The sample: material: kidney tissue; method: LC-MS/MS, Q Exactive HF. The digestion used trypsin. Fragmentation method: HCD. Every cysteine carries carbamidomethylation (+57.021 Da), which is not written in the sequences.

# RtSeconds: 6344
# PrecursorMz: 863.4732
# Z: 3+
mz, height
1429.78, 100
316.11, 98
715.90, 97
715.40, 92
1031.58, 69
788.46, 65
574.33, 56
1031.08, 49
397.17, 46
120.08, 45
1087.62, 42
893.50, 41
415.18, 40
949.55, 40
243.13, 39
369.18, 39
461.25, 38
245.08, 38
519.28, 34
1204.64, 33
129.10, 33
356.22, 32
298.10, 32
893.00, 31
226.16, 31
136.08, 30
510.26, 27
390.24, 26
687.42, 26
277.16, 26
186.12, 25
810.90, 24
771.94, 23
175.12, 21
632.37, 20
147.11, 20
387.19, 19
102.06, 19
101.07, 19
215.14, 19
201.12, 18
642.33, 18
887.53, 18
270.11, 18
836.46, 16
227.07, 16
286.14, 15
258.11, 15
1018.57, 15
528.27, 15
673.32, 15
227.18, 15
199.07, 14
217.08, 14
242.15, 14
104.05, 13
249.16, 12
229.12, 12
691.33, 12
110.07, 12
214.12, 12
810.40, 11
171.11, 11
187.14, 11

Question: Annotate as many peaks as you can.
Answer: 175.12 y1 +R | 461.25 y4 +AQS | 574.33 y5 +L | 687.42 y6 +I | 788.46 y7 +T | 887.53 y8 +V | 1018.57 y9 +M | 1204.64 y11 +GE | 1429.78 y13 +PK | 715.40 y13++ | 771.94 y14++ +I | 836.46 y15++ +E | 893.00 y16++ +L | 949.55 y17++ +L | 1031.08 y18++ +Y | 1087.62 y19++ +L | 245.08 b2 +ED | 316.11 b3 +A | 415.18 b4 +V | 528.27 b5 +L | 691.33 b6 +Y | 227.07 b2-H2O | 298.10 b3-H2O | 397.17 b4-H2O | 510.26 b5-H2O | 673.32 b6-H2O | 102.06 a1 | 217.08 a2 | 387.19 a4 | 171.11 int AV | 186.12 int KG | 187.14 int TI-CO | 201.12 int VT | 215.14 int TI | 226.16 int PK | 227.18 int LL | 243.13 int LE | 249.16 int LY-CO | 277.16 int LY | 286.14 int DAV | 356.22 int LLE | 390.24 int LYL | 519.28 int YLLE | 642.33 int PKGEMV | 101.07 imm Q | 104.05 imm M | 136.08 imm Y | 715.90 y13++ 13C | 893.50 y16++ 13C | 1031.58 y18++ 13C

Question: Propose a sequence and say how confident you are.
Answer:
* EDAVLYLLEIPKGEMVTILAQSR 99%

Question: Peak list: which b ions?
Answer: b2, b3, b4, b5 and b6.

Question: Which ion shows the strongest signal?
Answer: The ion at m/z 1429.78 is y13, corresponding to the last 13 residues (PKGEMVTILAQSR), charge 1+.

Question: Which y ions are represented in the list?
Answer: y1, y4, y5, y6, y7, y8, y9, y11, y13, y14, y15, y16, y17, y18 and y19.

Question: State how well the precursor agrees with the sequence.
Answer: m/z (calc) = 863.4717; error = +1.8 ppm.